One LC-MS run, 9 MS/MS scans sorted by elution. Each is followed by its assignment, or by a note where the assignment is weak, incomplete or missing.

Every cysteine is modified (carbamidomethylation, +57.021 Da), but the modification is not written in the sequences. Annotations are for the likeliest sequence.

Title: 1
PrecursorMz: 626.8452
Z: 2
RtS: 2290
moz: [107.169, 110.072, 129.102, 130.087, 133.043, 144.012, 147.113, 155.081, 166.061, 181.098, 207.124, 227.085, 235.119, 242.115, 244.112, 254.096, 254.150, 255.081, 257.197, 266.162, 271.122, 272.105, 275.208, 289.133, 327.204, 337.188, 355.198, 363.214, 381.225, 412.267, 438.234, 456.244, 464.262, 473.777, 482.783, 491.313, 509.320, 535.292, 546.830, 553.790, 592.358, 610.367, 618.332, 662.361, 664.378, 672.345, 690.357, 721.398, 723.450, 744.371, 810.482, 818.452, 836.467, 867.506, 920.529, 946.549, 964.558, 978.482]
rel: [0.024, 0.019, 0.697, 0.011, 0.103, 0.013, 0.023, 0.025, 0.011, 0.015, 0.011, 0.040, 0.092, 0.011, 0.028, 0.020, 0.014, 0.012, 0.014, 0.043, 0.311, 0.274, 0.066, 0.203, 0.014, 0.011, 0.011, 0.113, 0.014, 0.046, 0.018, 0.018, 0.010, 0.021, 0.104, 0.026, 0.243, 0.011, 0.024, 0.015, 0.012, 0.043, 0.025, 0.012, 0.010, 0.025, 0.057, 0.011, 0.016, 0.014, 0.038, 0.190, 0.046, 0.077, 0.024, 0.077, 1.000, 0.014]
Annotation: none made
Proposed peptide: none found

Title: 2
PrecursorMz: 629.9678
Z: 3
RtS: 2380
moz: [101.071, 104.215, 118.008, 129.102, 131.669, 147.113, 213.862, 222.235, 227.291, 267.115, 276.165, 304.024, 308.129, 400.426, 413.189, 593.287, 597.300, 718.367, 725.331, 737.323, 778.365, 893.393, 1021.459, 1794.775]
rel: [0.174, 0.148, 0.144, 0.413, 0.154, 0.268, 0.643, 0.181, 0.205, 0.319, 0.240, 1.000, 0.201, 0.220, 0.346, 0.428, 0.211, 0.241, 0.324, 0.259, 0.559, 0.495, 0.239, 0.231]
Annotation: none made
Proposed peptide: no peptide assigned

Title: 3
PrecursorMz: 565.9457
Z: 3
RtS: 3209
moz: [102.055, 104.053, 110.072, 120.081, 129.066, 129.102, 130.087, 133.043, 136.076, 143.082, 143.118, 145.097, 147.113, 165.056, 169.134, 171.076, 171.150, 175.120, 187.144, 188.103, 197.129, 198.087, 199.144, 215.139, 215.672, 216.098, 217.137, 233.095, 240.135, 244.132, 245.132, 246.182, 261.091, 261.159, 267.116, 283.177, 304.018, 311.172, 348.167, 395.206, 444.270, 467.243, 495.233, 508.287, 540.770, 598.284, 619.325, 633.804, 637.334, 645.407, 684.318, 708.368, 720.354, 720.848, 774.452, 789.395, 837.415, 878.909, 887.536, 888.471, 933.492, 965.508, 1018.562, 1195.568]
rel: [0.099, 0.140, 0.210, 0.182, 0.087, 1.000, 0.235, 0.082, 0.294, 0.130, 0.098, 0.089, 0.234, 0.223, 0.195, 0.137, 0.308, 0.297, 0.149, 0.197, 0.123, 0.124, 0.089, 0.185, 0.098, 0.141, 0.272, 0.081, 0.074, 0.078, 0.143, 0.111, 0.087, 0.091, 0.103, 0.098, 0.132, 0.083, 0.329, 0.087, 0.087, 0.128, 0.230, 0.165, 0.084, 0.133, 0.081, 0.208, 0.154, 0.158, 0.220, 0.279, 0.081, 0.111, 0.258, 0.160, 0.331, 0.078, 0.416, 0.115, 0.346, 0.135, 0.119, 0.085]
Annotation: none made
Proposed peptide: no peptide assigned

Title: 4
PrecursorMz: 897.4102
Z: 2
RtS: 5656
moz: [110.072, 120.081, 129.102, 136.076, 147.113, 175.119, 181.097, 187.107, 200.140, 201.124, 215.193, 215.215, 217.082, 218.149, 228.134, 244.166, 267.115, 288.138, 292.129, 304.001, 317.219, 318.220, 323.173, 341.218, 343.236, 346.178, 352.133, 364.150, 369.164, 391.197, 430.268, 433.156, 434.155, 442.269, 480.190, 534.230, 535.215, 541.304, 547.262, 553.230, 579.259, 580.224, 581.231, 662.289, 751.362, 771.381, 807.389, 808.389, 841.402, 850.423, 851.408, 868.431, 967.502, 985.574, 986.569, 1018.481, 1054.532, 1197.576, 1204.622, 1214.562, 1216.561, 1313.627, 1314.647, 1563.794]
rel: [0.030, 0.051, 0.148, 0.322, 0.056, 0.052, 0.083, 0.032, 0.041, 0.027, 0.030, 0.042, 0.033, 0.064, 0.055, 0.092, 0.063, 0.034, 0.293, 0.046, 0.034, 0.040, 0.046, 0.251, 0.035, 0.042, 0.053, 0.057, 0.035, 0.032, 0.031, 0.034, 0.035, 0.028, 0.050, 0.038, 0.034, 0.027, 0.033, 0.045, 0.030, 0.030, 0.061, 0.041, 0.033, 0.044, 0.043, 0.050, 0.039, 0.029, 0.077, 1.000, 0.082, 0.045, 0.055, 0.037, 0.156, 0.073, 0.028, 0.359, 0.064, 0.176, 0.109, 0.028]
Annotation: none made
Proposed peptide: unidentified

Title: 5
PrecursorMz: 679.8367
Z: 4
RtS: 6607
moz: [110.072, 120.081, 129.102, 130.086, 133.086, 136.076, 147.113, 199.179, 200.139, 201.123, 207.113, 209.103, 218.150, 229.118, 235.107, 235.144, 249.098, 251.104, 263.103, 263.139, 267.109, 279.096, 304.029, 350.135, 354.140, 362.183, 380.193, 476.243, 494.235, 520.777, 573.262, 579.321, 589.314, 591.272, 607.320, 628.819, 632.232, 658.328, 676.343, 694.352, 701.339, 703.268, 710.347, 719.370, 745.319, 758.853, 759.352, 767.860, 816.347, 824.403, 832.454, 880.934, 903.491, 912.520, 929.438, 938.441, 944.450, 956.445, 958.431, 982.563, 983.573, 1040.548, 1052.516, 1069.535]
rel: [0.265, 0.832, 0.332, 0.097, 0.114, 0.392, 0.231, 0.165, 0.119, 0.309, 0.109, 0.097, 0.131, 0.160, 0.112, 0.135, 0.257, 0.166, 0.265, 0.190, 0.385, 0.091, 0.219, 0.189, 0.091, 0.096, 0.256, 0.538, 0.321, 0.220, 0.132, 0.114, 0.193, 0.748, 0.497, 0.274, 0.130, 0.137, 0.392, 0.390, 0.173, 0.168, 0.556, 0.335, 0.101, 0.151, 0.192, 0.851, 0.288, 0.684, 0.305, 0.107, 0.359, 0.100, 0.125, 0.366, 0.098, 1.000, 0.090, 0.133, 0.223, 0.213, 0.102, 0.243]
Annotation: none made
Proposed peptide: not identified

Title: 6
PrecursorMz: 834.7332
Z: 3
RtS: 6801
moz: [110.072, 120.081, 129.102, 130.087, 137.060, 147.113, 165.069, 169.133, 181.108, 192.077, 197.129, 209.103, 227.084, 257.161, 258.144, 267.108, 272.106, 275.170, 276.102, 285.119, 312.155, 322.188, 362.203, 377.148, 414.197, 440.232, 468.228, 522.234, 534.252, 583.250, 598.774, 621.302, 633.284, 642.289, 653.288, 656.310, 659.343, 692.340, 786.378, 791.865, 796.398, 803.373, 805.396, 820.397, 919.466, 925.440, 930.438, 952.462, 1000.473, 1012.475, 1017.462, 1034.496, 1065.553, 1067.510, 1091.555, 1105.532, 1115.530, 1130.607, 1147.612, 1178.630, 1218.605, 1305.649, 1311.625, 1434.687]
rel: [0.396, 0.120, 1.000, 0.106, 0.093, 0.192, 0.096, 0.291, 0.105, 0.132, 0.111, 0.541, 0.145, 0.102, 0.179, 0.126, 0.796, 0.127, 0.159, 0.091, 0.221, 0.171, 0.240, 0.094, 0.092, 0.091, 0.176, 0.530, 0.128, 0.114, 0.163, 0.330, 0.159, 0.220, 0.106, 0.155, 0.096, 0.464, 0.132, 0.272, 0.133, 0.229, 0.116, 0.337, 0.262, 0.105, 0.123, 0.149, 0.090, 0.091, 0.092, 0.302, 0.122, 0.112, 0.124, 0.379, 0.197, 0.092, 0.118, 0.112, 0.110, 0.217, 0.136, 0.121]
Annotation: none made
Proposed peptide: unassigned

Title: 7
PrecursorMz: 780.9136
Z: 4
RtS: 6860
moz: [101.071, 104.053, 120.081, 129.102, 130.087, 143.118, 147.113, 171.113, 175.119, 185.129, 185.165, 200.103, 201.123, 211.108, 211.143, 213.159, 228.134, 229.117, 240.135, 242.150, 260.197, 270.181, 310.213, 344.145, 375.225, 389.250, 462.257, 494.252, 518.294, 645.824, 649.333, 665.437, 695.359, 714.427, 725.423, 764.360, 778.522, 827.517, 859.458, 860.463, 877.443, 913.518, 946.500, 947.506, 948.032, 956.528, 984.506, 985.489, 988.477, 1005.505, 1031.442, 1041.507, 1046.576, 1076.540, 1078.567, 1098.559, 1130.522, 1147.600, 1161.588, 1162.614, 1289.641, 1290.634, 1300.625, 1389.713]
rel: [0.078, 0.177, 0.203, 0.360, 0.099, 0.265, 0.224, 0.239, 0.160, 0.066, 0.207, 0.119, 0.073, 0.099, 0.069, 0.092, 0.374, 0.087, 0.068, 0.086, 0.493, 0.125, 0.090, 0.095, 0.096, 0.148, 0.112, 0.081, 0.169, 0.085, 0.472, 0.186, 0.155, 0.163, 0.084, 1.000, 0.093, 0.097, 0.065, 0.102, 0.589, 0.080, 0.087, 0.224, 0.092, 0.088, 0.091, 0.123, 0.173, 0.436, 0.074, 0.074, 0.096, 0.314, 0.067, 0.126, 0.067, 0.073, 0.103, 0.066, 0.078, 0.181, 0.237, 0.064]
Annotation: y(1) +K 147.113, y(7) 714.427, y(8) +I 827.517, b(2) +LV 213.159, y(1)-H2O 129.102, y(1)-NH3 130.087, a(2) 185.165, immonium Q 101.071, immonium F 120.081
Proposed peptide: LVSDITQAYSQFVRDDNDILITAAPARK
Probability: 60%

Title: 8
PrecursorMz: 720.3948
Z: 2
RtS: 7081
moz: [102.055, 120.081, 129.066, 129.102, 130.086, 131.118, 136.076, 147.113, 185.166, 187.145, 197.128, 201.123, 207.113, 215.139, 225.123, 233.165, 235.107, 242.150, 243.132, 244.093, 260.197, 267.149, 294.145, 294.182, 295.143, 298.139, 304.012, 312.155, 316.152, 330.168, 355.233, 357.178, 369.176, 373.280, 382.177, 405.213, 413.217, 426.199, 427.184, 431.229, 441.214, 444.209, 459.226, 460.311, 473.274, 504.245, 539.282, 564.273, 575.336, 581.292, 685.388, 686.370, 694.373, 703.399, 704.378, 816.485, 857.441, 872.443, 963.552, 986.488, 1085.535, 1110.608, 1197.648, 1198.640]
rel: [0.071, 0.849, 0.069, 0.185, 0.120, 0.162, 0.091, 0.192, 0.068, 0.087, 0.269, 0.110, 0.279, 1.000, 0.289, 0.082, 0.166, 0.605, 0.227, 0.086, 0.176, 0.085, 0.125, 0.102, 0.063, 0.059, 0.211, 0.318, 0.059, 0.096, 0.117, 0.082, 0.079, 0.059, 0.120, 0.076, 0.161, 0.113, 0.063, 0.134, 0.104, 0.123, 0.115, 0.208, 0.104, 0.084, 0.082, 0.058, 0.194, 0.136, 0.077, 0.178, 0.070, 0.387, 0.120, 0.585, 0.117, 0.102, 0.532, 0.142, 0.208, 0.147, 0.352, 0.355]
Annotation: y(1) +K 147.113, y(2) +I 260.197, y(3) +I 373.280, y(4) +S 460.311, y(5) +D 575.336, y(6) +Q 703.399, y(7) +L 816.485, y(8) +F 963.552, y(9) +F 1110.608, y(10) +S 1197.648, b(2) +EL 243.132, b(3) +S 330.168, y(1)-H2O 129.102, y(1)-NH3 130.086, y(6)-H2O 685.388, y(6)-NH3 686.370, y(8)-H2O++ 473.274, b(2)-H2O 225.123, b(3)-H2O 312.155, b(4)-H2O 459.226, a(1) 102.055, a(2) 215.139, int LS 201.123, int SF-CO 207.113, int SF 235.107, int LQ 242.150, int QD 244.093, int FF-CO 267.149, int FF 295.143, int DSI-H2O 298.139, int DSI 316.152, int LQD 357.178, int SFF 382.177, int LQDS 444.209, int FLQD 504.245, immonium F 120.081
Proposed peptide: ELSFFLQDSIIK
Probability: 99%
Cleavages seen: 10 of 11

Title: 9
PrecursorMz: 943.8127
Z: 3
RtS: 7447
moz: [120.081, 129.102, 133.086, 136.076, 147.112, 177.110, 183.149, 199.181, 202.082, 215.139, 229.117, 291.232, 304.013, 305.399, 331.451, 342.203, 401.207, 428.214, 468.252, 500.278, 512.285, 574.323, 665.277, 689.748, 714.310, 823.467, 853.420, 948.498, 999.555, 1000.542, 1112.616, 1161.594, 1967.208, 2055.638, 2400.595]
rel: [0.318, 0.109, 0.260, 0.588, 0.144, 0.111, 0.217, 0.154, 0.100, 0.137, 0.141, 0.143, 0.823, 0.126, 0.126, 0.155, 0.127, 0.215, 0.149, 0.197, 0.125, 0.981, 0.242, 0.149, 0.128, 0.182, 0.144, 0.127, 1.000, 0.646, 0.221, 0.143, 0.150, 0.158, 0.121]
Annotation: y(1) +K 147.112, y(5) 574.323, y(9) 999.555, y(9)++ 500.278, y(10) +I 1112.616, b(6) 665.277, y(1)-H2O 129.102, int SN 202.082, int LD 229.117, int PTTQ 428.214, immonium F 120.081, immonium Y 136.076
Proposed peptide: ATDVDYILFSNLDSYIPTNIPTTQK
Probability: 60%

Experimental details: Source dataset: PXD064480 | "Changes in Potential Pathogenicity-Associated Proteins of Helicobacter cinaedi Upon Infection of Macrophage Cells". This one is from Helicobacter cinaedi CCUG 18818 = ATCC BAA-847. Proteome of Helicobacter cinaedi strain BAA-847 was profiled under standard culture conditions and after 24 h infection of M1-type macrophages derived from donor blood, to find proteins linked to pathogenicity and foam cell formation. Sample details: strain: ATCC BAA-847. Proteolysis was carried out with trypsin. Acquisition instrument: Q Exactive HF.